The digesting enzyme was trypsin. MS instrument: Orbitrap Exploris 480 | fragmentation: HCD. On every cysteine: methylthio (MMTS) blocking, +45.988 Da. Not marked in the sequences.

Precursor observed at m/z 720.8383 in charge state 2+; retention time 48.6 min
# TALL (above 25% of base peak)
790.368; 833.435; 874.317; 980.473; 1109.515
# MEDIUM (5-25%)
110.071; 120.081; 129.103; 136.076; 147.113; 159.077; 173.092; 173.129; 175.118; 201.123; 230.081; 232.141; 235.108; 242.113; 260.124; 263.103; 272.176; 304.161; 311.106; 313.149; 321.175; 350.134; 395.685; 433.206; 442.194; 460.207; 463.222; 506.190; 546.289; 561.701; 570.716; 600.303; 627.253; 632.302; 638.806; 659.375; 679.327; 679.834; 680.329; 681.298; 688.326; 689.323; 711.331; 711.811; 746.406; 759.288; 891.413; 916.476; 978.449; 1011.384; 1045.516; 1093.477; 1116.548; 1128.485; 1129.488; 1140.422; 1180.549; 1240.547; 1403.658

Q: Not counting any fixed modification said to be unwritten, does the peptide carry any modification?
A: No, nothing to report.

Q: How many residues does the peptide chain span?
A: Its length is 14 residues.

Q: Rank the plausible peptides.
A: LSFDSTPASSTDGR [98%]

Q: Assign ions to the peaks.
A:
120.081 → immonium F
173.129 → a2
175.118 → y1
201.123 → b2
232.141 → y2
350.134 → int SFD
395.685 → y8++
463.222 → b4
790.368 → y8
891.413 → y9
978.449 → y10
1093.477 → y11
1240.547 → y12
Probably co-isolated: TGTAEM[Oxidation]SSILEER, 2+, precursor 720.34. Ions: b2 159.077, b3 260.124, y2 304.161, y3 433.206, b5 460.207, y4 546.289, y5 659.375, y6 746.406, y7 833.435, y8 980.473, y9 1109.515, y10 1180.549